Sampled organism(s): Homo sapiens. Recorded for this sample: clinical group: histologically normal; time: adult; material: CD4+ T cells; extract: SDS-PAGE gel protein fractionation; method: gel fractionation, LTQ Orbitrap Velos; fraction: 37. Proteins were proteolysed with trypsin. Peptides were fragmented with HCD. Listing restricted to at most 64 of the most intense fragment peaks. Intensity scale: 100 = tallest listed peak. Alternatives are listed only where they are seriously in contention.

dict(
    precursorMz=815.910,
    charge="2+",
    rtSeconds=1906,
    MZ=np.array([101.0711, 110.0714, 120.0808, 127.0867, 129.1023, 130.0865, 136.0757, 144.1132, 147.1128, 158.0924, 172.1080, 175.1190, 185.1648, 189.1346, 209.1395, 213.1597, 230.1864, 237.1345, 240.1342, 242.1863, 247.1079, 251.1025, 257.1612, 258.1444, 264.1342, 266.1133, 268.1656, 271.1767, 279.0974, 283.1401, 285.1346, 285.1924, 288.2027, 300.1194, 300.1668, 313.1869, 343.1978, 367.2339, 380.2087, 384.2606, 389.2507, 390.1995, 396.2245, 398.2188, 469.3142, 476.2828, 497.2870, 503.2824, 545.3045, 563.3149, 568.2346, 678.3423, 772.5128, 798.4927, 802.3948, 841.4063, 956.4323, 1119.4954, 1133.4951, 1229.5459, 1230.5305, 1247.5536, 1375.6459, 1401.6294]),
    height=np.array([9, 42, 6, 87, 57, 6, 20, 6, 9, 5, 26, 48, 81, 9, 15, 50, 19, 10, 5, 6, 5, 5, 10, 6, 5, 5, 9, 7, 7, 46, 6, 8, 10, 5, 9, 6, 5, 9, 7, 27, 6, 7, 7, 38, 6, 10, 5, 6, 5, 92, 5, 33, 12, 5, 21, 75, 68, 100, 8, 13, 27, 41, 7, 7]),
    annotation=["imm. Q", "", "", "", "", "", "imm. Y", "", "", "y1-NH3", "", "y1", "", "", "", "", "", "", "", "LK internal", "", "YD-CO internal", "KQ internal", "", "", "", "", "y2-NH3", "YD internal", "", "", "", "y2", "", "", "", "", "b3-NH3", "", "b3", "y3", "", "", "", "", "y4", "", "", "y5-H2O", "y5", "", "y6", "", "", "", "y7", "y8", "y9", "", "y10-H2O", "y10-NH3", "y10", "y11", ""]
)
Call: [Carbamyl]-VLKQYDYDSSTIR
Certainty: 98%
Mods: carbamylation on the N-terminus | Calculated mass: 1629.7999 Da | Matched intensity: 49% | From protein: Protein Niban 1 (NIBAN1, Q9BZQ8) | Location: 480-492 | Neutral mass: 1629.805 Da | Order not fixed by the main ion series: V1-L2